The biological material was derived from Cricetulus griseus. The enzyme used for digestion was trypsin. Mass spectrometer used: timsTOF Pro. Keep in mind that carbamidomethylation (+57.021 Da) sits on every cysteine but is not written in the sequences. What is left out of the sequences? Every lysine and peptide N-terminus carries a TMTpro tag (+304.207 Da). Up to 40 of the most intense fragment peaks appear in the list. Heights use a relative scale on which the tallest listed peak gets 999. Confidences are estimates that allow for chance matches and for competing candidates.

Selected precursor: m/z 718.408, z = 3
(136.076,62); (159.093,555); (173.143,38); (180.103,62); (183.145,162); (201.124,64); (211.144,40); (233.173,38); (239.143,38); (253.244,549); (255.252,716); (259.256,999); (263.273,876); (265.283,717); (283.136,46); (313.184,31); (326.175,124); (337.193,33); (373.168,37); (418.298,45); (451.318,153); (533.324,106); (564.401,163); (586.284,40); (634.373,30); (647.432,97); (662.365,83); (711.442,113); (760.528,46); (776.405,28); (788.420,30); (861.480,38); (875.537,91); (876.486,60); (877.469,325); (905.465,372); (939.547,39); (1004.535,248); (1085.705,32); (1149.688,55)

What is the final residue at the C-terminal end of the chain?
Residue: lysine (K).

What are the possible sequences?
LDEGWVPLDIM[Oxidation]IK
ID confidence: 0.99
Alternatives: -

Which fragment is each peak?
- 159.093: imm(W)
- 905.465: b5
- 877.469: a5
- 1004.535: b6
- 564.401: y2
- 451.318: y1
- 711.442: y3
- 533.324: b2
- 662.365: b3
- 1149.688: y7
- 760.528: y4-CH4SO
- 418.298: b1
- 939.547: y5
- 634.373: a3

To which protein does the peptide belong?
Lupus La protein homolog (Ssb, G3GU92), residues 42 to 54.

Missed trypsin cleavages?
No missed cleavages.

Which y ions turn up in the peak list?
y1, y2, y3, y5 and y7.